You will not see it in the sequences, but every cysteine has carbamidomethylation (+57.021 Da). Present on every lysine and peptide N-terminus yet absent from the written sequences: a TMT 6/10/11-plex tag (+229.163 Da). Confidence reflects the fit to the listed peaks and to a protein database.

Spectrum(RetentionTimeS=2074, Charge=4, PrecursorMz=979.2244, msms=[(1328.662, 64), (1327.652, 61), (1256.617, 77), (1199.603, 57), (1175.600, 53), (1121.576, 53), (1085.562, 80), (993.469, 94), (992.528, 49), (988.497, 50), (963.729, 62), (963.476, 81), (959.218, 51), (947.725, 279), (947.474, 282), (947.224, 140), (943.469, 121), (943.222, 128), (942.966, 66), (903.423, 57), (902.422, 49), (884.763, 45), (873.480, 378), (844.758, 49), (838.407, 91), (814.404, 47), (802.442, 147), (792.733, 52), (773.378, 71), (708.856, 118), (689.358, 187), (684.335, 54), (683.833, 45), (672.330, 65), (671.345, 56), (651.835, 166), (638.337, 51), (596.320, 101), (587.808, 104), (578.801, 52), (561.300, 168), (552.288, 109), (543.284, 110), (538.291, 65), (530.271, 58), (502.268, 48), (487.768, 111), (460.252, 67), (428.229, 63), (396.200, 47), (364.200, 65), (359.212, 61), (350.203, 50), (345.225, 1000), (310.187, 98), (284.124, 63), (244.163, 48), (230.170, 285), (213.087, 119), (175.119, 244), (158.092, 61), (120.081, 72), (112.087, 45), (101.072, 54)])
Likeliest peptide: ERM[Oxidation]EQFTAQNEEEKTGGM[Oxidation]AGGGPDALQTDGLR [0.90]
Modifications: oxidation on M3 and oxidation on M18 | Elemental formula: C155[13C]8H263N45[15N]2O60S2 | Matched intensity: 55% | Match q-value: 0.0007 | From protein: Synaptopodin-2 (Synpo2, Q91YE8) | Position in protein: 493-524 | Observed mass: 3912.868 Da | Stretches of unproven order: R2-E4, Q5-Q9, N10-M18, P23-D24, G30-L31
Assigned peaks: 345.225 y3; 873.480 y8; 230.170 intact tag; 175.119 y1; 689.358 y6; 561.300 y5; 802.442 y7; 213.087 int(PD); 543.284 y10++; 1085.562 y10; 1256.617 y13; 120.081 imm(F); 773.378 b4-H2O; 460.252 y4; 672.330 y6-NH3; 1328.662 y14 iso1; 284.124 int(PDA); 1327.652 y14; 158.092 y1-NH3; 359.212 b1; 1199.603 y12; 903.423 b5-NH3 iso1; 671.345 y6-H2O; 101.072 imm(Q); 684.335 b9++ iso1; 902.422 b5-NH3; 396.200 b4++; 112.087 imm(R-NH3); 683.833 b9++

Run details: Sample species: Mus musculus. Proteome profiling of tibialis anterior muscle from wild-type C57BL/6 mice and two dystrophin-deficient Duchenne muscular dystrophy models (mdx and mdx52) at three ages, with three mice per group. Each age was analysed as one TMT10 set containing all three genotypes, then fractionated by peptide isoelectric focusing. Sample conditions: strain: C57BL/6 background; material: tibialis anterior muscle; health: mixed: healthy and Duchenne muscular dystrophy models; time: 16 weeks of age; multiplexed genotypes: wild type, mdx, mdx52 (3 mice each); fraction: IEF fraction 30. The digest was prepared with trypsin. The spectra come from Q Exactive, and fragmentation was by HCD.